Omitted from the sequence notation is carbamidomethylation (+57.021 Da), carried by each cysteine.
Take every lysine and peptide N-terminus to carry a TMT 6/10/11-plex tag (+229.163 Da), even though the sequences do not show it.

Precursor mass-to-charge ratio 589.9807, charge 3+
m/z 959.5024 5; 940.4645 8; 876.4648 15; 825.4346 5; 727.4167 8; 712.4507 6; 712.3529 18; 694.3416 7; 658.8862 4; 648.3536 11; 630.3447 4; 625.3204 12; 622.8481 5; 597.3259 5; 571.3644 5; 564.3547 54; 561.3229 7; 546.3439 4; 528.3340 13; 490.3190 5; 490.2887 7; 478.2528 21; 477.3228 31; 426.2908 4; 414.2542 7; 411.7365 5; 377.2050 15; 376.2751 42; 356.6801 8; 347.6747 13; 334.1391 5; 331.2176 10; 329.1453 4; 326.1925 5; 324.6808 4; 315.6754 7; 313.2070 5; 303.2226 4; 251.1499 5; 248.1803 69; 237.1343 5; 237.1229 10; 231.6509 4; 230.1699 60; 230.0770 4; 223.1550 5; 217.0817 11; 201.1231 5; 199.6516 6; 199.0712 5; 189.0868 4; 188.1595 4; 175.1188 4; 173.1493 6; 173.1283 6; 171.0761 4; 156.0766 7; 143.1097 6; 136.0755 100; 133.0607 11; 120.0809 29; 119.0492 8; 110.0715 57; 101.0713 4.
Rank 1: TM[Oxidation]FSLDTYSTK
Confidence in the match: almost certain
Also possible: nothing close
Chemical formula: C73[13C]8H128N14[15N]2O25S
Calculated monoisotopic mass: 1766.9166 Da
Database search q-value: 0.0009
Protein match: Collagen alpha-3(VI) chain (COL6A3, P12111)
Residues: 292-302
Organism: Homo sapiens
Observed mass: 1766.920 Da
Order not shown by the fragments: none
Annotation:
m/z 959.5024 5 <unassigned>; 940.4645 8 <b6>; 876.4648 15 <b6-CH4SO>; 825.4346 5 <b5>; 727.4167 8 <y4>; 712.4507 6 <unassigned>; 712.3529 18 <b4>; 694.3416 7 <b4-H2O>; 658.8862 4 <unassigned>; 648.3536 11 <b4-CH4SO>; 630.3447 4 <unassigned>; 625.3204 12 <b3>; 622.8481 5 <unassigned>; 597.3259 5 <a3>; 571.3644 5 <unassigned>; 564.3547 54 <y3>; 561.3229 7 <b3-CH4SO>; 546.3439 4 <y3-H2O>; 528.3340 13 <unassigned>; 490.3190 5 <unassigned>; 490.2887 7 <unassigned>; 478.2528 21 <b2>; 477.3228 31 <y2>; 426.2908 4 <unassigned>; 414.2542 7 <b2-CH4SO>; 411.7365 5 <unassigned>; 377.2050 15 <unassigned>; 376.2751 42 <y1>; 356.6801 8 <unassigned>; 347.6747 13 <unassigned>; 334.1391 5 <unassigned>; 331.2176 10 <b1>; 329.1453 4 <unassigned>; 326.1925 5 <unassigned>; 324.6808 4 <unassigned>; 315.6754 7 <unassigned>; 313.2070 5 <unassigned>; 303.2226 4 <a1>; 251.1499 5 <unassigned>; 248.1803 69 <unassigned>; 237.1343 5 <unassigned>; 237.1229 10 <unassigned>; 231.6509 4 <unassigned>; 230.1699 60 <cleaved tag>; 230.0770 4 <unassigned>; 223.1550 5 <unassigned>; 217.0817 11 <DT internal>; 201.1231 5 <SL internal>; 199.6516 6 <unassigned>; 199.0712 5 <DT-H2O internal>; 189.0868 4 <ST internal>; 188.1595 4 <unassigned>; 175.1188 4 <unassigned>; 173.1493 6 <unassigned>; 173.1283 6 <SL-CO internal>; 171.0761 4 <ST-H2O internal>; 156.0766 7 <unassigned>; 143.1097 6 <unassigned>; 136.0755 100 <imm Y>; 133.0607 11 <unassigned>; 120.0809 29 <imm F>; 119.0492 8 <unassigned>; 110.0715 57 <unassigned>; 101.0713 4 <unassigned>.

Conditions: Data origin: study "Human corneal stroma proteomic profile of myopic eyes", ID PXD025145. The sample was taken from Homo sapiens. Cleaved with trypsin. Precursors were fragmented using HCD; instrument: Q Exactive.